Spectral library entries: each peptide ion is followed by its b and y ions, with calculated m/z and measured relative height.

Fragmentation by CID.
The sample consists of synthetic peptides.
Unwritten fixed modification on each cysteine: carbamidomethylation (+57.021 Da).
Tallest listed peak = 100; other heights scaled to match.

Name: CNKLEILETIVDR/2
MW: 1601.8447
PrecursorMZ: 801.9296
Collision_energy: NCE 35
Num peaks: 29
275.081 10 b2+
290.146 7 y2+
389.214 16 y3+
403.176 12 b3+
423.240 2 y7++
436.239 7 b7++
502.298 27 y4+
516.260 36 b4+
544.303 4 y9++
551.284 9 b9++
603.346 66 y5+
645.302 44 b5+
657.360 5 b11++
664.893 49 y11++
721.914 12 y12++
732.389 47 y6+
758.387 69 b6+
845.473 78 y7+
871.471 24 b7+
958.557 72 y8+
1000.513 12 b8+
1087.599 100 y9+
1101.561 7 b9+
1200.683 73 y10+
1214.645 6 b10+
1313.713 6 b11+
1328.778 7 y11+
1428.740 24 b12+
1442.821 1 y12+

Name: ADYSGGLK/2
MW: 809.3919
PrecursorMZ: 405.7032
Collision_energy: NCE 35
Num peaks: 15
147.113 4 y1+
187.071 31 b2+
260.197 1 y2+
312.671 12 y6++
317.218 2 y3+
350.135 11 b3+
370.185 2 y7++
374.240 25 y4+
437.167 6 b4+
461.272 29 y5+
494.188 1 b5+
551.210 1 b6+
624.335 100 y6+
664.294 3 b7+
739.362 7 y7+

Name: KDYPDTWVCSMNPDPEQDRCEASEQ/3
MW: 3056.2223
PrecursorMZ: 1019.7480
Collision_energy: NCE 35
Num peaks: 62
310.140 1 b5++
363.151 3 y3+
407.193 4 b3+
434.188 3 y4+
440.185 1 y7++
453.703 1 b7++
503.237 1 b8++
504.245 1 b4+
561.728 1 y9++
563.231 1 y5+
583.253 1 b9++
619.272 6 b5+
626.249 1 y10++
626.769 1 b10++
674.775 36 y11++
692.289 3 b11++
720.320 8 b6+
723.261 3 y6+
732.289 2 y12++
749.310 6 b12++
780.815 85 y13++
797.837 1 b13++
837.837 44 y14++
855.350 14 b14++
879.362 9 y7+
903.357 9 y15++
903.877 9 b15++
906.399 19 b7+
946.873 26 y16++
968.398 6 b16++
994.389 9 y8+
1005.468 28 b8+
1026.888 1 y17++
1032.427 2 b17++
1076.422 22 y18++
1089.941 5 b18++
1122.448 6 y9+
1165.498 15 b9+
1167.991 7 b19++
1169.462 15 y19++
1219.986 9 y20++
1248.007 5 b20++
1251.491 2 y10+
1252.530 6 b10+
1277.499 1 y21++
1312.528 23 b21++
1326.026 16 y22++
1348.543 100 y11+
1383.571 25 b11+
1391.562 27 b23++
1407.557 5 y23++
1456.084 48 b24++
1463.570 4 y12+
1497.614 30 b12+
1560.623 15 y13+
1594.667 1 b13+
1674.666 5 y14+
1709.693 10 b14+
1805.707 1 y15+
1806.746 1 b15+
1892.739 1 y16+
1935.789 1 b16+

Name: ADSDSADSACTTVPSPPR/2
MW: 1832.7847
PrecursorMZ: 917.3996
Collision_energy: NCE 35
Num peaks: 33
272.172 1 y2+
274.103 1 b3+
369.224 7 y3+
389.130 1 b4+
456.257 1 y4+
476.162 1 b5+
543.274 1 y10++
547.199 2 b6+
553.309 100 y5+
644.304 1 y12++
652.378 13 y6+
662.226 2 b7+
679.822 1 y13++
723.338 1 y14++
749.258 2 b8+
753.425 8 y7+
780.852 1 y15++
820.296 5 b9+
824.368 2 y16++
854.473 5 y8+
980.326 2 b10+
1014.504 5 y9+
1081.374 1 b11+
1085.541 3 y10+
1172.573 5 y11+
1182.422 3 b12+
1281.490 26 b13+
1287.600 2 y12+
1358.637 1 y13+
1378.543 1 b14+
1445.669 1 y14+
1465.575 4 b15+
1562.628 1 b16+

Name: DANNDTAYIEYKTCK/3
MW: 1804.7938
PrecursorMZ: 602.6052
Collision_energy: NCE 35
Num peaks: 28
187.071 5 b2+
301.114 2 b3+
307.143 1 y2+
350.178 2 y5++
408.191 2 y3+
414.700 7 y6++
415.157 7 b4+
471.242 5 y7++
530.184 4 b5+
552.773 15 y8++
588.292 12 y9++
631.232 1 b6+
638.816 24 y10++
696.329 30 y11++
699.349 1 y5+
702.269 1 b7+
750.336 1 b13++
753.351 46 y12++
810.372 100 y13++
828.392 1 y6+
830.351 1 b14++
845.891 6 y14++
865.332 1 b8+
941.476 1 y7+
978.416 1 b9+
1104.539 1 y8+
1107.459 1 b10+
1270.522 1 b11+

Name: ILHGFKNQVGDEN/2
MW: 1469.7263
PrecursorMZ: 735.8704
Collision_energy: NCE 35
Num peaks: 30
227.175 1 b2+
262.103 2 y2+
364.234 11 b3+
377.130 1 y3+
421.256 3 b4+
434.152 6 y4+
469.764 1 b8++
519.298 5 b9++
533.220 9 y5+
547.809 6 b10++
554.257 1 y10++
568.324 7 b5+
605.322 28 b11++
622.786 100 y11++
661.279 16 y6+
669.844 32 b12++
679.328 9 y12++
696.419 7 b6+
775.322 5 y7+
810.462 1 b7+
903.417 7 y8+
938.521 11 b8+
1037.589 29 b9+
1050.485 7 y9+
1094.611 4 b10+
1107.506 24 y10+
1209.637 6 b11+
1244.565 3 y11+
1338.680 1 b12+
1357.650 1 y12+